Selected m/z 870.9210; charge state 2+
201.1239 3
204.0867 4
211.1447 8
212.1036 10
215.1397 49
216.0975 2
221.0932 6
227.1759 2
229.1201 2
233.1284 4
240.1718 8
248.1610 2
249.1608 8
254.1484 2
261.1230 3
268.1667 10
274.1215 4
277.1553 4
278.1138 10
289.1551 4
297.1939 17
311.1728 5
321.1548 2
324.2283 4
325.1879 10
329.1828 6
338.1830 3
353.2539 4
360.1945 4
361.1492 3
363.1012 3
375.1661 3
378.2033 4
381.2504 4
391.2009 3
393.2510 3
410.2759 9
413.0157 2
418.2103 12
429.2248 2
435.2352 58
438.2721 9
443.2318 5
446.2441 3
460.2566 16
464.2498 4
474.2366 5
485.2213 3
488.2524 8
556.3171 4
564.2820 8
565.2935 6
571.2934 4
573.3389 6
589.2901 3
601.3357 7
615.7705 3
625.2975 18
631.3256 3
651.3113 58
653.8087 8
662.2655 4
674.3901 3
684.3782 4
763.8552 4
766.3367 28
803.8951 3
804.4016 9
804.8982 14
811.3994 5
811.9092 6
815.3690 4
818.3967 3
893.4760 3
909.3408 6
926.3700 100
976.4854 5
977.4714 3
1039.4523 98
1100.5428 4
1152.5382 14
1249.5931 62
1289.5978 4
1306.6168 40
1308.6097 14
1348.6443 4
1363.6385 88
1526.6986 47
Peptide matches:
1. TLYGGPILC(cam)DSEPYR (0.99)
Modifications: carbamidomethylation on C9
Calculated monoisotopic mass: 1739.8189 Da
Mass error: +4.9 ppm
Cleavages seen: 12 of 14
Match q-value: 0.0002
Neutral mass: 1739.827 Da
Stretches of unproven order: T1-L2, Y14-R15
Fragment ions: y7 926.37; y8 1039.45; y12 1363.64; y10 1249.59; y3 435.24; y5 651.31; b2 215.14; y13 1526.70; b12 1306.62; y6 766.34; y10 2+ 625.30; y9 1152.54; y3-NH3 418.21; int. GPI 268.17; int. GGP 212.10; int. YGG 278.11; int. GGPI 325.19; int. PI 211.14; int. LY-CO 249.16; y11 2+ 653.81; y4 564.28; int. YG 221.09; y7-NH3 909.34; b5-H2O 474.24; y14-H2O 2+ 811.40; int. LC(cam) 274.12; b7-H2O 684.38; b3 378.20; int. PY-CO 233.13; int. PIL 324.23; b3-H2O 360.19; int. GPIL 381.25; b6-H2O 571.29; y11-NH3 1289.60; int. LY 277.16; y13 2+ 763.86; y2 338.18; int. LYGG 391.20; int. PY 261.12; int. YGGP 375.17; int. IL 227.18; y2-NH3 321.15

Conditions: The sample analysed here came from Galleria mellonella. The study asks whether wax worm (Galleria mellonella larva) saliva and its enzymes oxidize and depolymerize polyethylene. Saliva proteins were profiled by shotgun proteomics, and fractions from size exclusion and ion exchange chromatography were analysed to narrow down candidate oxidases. Recorded for this sample: material: saliva; time: larva; medium: beeswax. Protease: trypsin. The instrument used was Q Exactive HF.